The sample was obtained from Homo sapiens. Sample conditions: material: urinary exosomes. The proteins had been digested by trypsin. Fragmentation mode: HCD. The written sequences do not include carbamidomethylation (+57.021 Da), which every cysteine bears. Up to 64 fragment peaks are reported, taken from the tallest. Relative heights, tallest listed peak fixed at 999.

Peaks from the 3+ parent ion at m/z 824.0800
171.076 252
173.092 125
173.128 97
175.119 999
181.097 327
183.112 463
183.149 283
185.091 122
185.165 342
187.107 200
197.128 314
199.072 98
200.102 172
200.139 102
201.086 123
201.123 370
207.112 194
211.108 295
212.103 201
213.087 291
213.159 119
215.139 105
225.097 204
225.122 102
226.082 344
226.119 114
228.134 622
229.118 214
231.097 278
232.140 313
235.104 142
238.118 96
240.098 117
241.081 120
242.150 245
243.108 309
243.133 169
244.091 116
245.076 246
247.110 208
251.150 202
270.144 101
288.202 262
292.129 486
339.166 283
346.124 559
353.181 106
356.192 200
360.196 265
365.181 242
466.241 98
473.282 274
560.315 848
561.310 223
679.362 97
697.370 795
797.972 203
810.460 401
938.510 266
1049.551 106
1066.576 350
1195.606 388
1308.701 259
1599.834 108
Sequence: LNQATEDVYQLEQQLHSLQGR
Certainty: 99%
Precursor mass error: -2.7 ppm
Bonds covered: 14 of 20
Protein: Polycystin-1 (PKD1, P98161)
Taxon: Homo sapiens
Precursor neutral mass: 2469.218 Da
Residues whose order the peaks leave open: L1-N2, A4-V8, Y9-Q10
Fragment assignments:
173.092 int AT
173.128 int SL-CO
175.119 y1
183.112 int SL-H2O
200.102 int QA
200.139 a2
201.123 int SL
211.108 b2-NH3
213.087 int TE-H2O
215.139 int LE-CO
225.097 int HS
225.122 int LE-H2O
228.134 b2
231.097 int TE
232.140 y2
242.150 int QL
243.108 int NQ
243.133 int LE
245.076 int ED
251.150 int LH
292.129 int YQ
339.166 b3-NH3
346.124 int TED
356.192 b3
360.196 y3
466.241 int QLHS
473.282 y4
560.315 y5
679.362 y6-H2O
697.370 y6
810.460 y7
938.510 y8
1049.551 y9-NH3
1066.576 y9
1195.606 y10
1308.701 y11
1599.834 y13